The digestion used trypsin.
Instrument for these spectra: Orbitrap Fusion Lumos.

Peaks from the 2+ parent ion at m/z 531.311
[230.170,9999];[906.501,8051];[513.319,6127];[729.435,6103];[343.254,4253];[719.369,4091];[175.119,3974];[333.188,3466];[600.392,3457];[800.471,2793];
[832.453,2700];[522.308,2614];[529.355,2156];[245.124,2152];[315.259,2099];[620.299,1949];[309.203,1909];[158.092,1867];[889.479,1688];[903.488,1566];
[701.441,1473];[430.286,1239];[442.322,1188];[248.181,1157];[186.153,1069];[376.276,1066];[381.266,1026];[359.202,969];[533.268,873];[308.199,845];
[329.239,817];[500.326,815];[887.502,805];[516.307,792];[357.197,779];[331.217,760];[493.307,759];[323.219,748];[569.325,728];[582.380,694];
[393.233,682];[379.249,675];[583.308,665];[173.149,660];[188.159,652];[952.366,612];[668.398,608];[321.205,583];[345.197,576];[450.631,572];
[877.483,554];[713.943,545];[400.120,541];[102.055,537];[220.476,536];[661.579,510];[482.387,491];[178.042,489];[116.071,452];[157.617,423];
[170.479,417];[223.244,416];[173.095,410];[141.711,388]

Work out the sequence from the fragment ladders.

Precursor neutral mass is 1060.607 Da (m/z 531.311, charge state 2+).

From the C-terminus, the y series, with water plus one proton (19.018) as its origin:
y1 175.119: +156.101 = R
y3 333.188: +158.069 = a gap that fits A + S, or G + T (order open)
y5 533.268: +200.080 = a gap that fits A + E, or C + P (order open)
y6 620.299: +87.031 = S
y7 719.369: +99.070 = V
Step from the last y ion to MH+: 342.25 = L/I with the terminal +229.16

Starting from a proton (1.007), the b series reads from the N-terminus:
b1 343.254: +342.247 = L/I with the terminal +229.16
b2 442.322: +99.068 = V
b3 529.355: +87.033 = S
b4 600.392: +71.037 = A
b5 729.435: +129.043 = E
b6 800.471: +71.036 = A
b7 887.502: +87.031 = S
From the final b ion to the whole peptide (MH+ minus water): 156.10 = R

Matched to [+229.1629]-LVSAEASR, 1060.608 Da calc. Telling L from I takes more than these masses.

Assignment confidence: almost certain
Peaks accounted for: 102.055: immonium E; 158.092: y1-NH3; 175.119: y1; 230.170: whole tag; 245.124: y2-NH3; 315.259: a1; 333.188: y3; 343.254: b1; 442.322: b2; 522.308: precursor-H2O++; 529.355: b3; 533.268: y5; 582.380: b4-H2O; 600.392: b4; 620.299: y6; 701.441: a5; 719.369: y7; 729.435: b5; 800.471: b6; 887.502: b7